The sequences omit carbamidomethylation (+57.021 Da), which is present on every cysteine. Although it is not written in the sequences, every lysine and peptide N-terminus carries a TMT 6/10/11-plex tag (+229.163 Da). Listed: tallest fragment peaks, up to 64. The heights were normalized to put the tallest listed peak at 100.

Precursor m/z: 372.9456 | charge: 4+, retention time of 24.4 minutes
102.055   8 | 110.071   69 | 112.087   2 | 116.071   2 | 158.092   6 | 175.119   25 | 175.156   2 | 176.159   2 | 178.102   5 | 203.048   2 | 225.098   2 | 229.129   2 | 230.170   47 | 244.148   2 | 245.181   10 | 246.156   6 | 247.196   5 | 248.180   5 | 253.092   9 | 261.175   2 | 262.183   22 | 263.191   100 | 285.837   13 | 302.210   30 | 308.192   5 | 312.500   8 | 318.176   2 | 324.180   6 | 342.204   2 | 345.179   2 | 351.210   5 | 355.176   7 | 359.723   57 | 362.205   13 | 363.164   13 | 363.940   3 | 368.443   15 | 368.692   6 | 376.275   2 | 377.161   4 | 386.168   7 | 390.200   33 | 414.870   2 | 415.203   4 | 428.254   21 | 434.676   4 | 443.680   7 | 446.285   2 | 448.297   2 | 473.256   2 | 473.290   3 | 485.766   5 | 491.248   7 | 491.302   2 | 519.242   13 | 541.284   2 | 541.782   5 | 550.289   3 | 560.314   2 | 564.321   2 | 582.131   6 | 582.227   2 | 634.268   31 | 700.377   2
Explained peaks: 175.119 = y1, 246.156 = y2, 302.210 = y3^2+, 359.723 = y4^2+, 428.254 = y5^2+, 285.837 = y5^3+, 485.766 = y6^2+, 324.180 = y6^3+, 550.289 = y7^2+, 390.200 = b1, 519.242 = b2, 634.268 = b3, 386.168 = b4^2+, 443.680 = b5^2+, 158.092 = y1-NH3, 229.129 = y2-NH3, 351.210 = y4-NH3^2+, 541.284 = y7-H2O^2+, 377.161 = b4-H2O^2+, 434.676 = b5-H2O^2+, 362.205 = a1, 491.248 = a2, 368.443 = p-H2O^4+, 368.692 = p-NH3^4+, 225.098 = internal-DH-CO, 253.092 = internal-DH, 473.290 = internal-DK, 102.055 = imm(E), 110.071 = imm(H), 112.087 = imm(R-NH3), 230.170 = intact tag
Likeliest peptide: CEDHDKAR, probability 0.99
Molecular formula: C55[13C]8H103N17[15N]2O20S
Monoisotopic mass: 1487.7557 Da
Error: -1.6 ppm
Bond coverage: 7 of 7
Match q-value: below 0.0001
Taxon: Mus musculus
Neutral mass: 1487.753 Da
Order taken from the database: none

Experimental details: organism=Mus musculus. Sample conditions: material: CD4+ T cell blasts; extract: streptavidin affinity purification; mixed: p110δ-AviTag vs control pull-down, unstimulated vs TCR-stimulated. The digest was prepared with trypsin. Instrument used: Q Exactive Plus. Fragmentation used: HCD.